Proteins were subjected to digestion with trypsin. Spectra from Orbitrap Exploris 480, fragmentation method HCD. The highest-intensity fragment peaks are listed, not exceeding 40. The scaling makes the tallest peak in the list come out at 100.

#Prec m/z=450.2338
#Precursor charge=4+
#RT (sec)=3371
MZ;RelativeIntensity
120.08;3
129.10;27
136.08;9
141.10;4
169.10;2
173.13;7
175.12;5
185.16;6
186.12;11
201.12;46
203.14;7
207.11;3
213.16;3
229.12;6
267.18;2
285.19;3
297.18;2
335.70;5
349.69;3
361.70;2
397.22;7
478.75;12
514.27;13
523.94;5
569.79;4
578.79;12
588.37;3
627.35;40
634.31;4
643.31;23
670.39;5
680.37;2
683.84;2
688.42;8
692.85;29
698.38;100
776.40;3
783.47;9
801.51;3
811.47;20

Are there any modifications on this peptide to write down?
The answer is no.

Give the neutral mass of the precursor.
M = (m/z − 1.00728) × 4 = 1796.906 Da.

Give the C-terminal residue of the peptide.
R (arginine).

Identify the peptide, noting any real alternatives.
  DLGKVEEAYAEVYRR: 99%

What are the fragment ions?
ion	m/z
imm(Y)	136.08
y1	175.12
int GK	186.12
a2	201.12
b2	229.12
int GKV	285.19
y4²⁺	297.18
y5²⁺	361.70
y6²⁺	397.22
y7²⁺	478.75
y8²⁺	514.27
y13³⁺	523.94
y9-H2O²⁺	569.79
y9²⁺	578.79
y10-H2O²⁺	634.31
y10²⁺	643.31
y11-H2O²⁺	683.84
y11²⁺	692.85
y6-NH3	776.40

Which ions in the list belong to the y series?
y1, y4, y5, y6, y7, y8, y9, y10, y11 and y13.

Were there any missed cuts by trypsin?
2 missed: after K4 and R14.